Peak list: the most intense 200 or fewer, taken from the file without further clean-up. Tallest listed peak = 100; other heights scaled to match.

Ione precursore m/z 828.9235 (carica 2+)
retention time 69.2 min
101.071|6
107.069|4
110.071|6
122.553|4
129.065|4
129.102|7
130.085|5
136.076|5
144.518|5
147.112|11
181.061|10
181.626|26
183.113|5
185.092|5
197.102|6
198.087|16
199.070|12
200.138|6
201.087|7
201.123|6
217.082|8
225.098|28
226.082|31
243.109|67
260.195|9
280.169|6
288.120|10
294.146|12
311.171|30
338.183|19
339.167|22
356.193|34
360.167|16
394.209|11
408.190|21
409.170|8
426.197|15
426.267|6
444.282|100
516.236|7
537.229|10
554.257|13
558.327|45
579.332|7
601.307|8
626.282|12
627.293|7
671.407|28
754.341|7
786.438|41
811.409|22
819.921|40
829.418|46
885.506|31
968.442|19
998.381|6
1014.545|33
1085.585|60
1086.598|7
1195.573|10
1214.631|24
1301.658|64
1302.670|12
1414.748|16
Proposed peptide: QNISEAEVDINPSIK
Estimated confidence: very high
Intensity explained: 74%
Backbone bonds with an ion: 12 of 14
Order not shown by the fragments: Q1-N2, P12-S13
Annotated peaks: 101.07 (a1) | 129.10 (y1-H2O) | 130.09 (y1-NH3) | 147.11 (y1) | 183.11 (int. IS-H2O) | 185.09 (int. PS) | 199.07 (int. SE-H2O) | 201.09 (int. EA) | 201.12 (int. IS) | 217.08 (int. SE) | 225.10 (b2-H2O) | 226.08 (b2-NH3) | 243.11 (b2) | 260.20 (y2) | 288.12 (int. SEA) | 338.18 (b3-H2O) | 339.17 (b3-NH3) | 356.19 (b3) | 426.20 (b4-NH3) | 426.27 (y4-H2O) | 444.28 (y4) | 554.26 (b5-H2O) | 558.33 (y5) | 626.28 (b6-NH3) | 671.41 (y6) | 754.34 (b7-H2O) | 786.44 (y7) | 819.92 (precursor-H2O++) | 885.51 (y8) | 968.44 (b9-H2O) | 1014.55 (y9) | 1085.59 (y10) | 1086.60 (y10 isotope) | 1195.57 (b11-H2O) | 1214.63 (y11) | 1301.66 (y12) | 1302.67 (y12 isotope) | 1414.75 (y13)

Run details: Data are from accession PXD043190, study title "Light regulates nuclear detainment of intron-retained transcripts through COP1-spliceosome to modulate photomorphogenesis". Species sampled: Arabidopsis thaliana. Recorded for this sample: genotype: DCS1 overexpression (YFP tag); treatment: immunoprecipitation bait DCS1 (YFP tag). Digestion of the proteins employed trypsin. Peptides were fragmented with HCD and the spectra were recorded on Orbitrap Fusion.